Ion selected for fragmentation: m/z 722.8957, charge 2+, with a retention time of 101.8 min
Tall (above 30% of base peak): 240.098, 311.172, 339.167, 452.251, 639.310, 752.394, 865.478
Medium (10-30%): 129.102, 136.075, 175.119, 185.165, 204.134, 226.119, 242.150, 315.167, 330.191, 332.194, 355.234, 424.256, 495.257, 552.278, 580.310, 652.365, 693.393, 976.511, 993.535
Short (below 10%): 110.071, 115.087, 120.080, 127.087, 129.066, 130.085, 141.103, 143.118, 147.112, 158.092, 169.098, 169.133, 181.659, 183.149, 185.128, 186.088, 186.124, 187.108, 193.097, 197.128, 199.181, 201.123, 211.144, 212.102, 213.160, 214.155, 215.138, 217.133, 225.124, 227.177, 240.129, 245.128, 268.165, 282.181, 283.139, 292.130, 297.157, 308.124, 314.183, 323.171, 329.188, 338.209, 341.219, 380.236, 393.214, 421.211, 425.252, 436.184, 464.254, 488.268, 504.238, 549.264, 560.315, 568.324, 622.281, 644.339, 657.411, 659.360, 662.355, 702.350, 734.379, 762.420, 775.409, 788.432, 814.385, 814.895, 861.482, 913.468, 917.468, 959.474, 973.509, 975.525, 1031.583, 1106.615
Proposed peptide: [Gln->pyro-Glu]-QQVIQLLSGYQGK
P(correct): 99%
Modifications: cyclisation to pyroglutamate on the N-terminus; Formula: C65H105N17O20; Calculated mass: 1443.7722 Da; Precursor error: +3.2 ppm; Explained intensity: 72%; Bonds covered: 11 of 12; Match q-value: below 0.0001; Protein: ATP-dependent Clp protease ATP-binding subunit ClpC1 (clpC1, P9WPC9); Organism: Mycobacterium tuberculosis; Precursor neutral mass: 1443.777 Da; Order not fixed by the main ion series: Q1-Q2
Labelled peaks:
129.102: y1-H2O
130.085: y1-NH3
136.075: imm(Y)
147.112: y1
158.092: int QG-CO
185.165: int VI-CO
186.088: int QG
186.124: y2-H2O
187.108: y2-NH3
199.181: int LL-CO
201.123: int LS
204.134: y2
212.102: a2
213.160: int VI
214.155: int IQ-CO
227.177: int LL
240.098: b2
242.150: int IQ
292.130: int YQ
308.124: int SGY
311.172: a3
314.183: y3-H2O
315.167: y3-NH3
332.194: y3
339.167: b3
341.219: int QVI
355.234: int IQL
421.211: int LSGY
424.256: a4
436.184: int SGYQ
452.251: b4
488.268: y9-H2O 2+
495.257: y4
552.278: y5
580.310: b5
622.281: y6-NH3
639.310: y6
693.393: b6
734.379: y7-H2O
752.394: y7
865.478: y8
975.525: y9-H2O
976.511: y9-NH3
993.535: y9
1106.615: y10

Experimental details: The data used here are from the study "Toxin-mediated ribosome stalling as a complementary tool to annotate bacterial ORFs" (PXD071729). The biological material was derived from Mycobacterium tuberculosis H37Rv. The proteins underwent trypsin digestion. Acquisition instrument: Orbitrap Eclipse.